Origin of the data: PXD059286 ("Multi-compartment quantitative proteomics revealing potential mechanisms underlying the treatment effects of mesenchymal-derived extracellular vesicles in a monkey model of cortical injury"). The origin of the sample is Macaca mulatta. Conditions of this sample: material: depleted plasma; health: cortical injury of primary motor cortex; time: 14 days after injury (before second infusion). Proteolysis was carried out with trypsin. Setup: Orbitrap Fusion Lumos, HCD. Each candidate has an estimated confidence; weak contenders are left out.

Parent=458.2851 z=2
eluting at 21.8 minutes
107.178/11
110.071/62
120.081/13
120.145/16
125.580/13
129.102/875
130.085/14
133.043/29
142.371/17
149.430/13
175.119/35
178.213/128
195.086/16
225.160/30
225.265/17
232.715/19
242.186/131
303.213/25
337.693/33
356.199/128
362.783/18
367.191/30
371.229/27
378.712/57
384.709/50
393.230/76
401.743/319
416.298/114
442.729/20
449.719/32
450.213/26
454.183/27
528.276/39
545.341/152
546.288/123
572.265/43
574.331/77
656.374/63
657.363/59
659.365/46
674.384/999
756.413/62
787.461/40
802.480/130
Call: LKEEIRK (0.85)
Mods: none
Elemental formula: C40H74N12O12
Calculated mass: 914.5549 Da
Cleavages seen: 5 of 6
Identified fragments: 129.102 y1-H2O, 130.085 y1-NH3, 225.160 b2-NH3, 242.186 b2, 303.213 y2, 337.693 y5(2+), 371.229 b3, 393.230 y6-NH3(2+), 401.743 y6(2+), 416.298 y3, 528.276 internal EEIR, 545.341 y4, 656.374 y5-H2O, 674.384 y5, 802.480 y6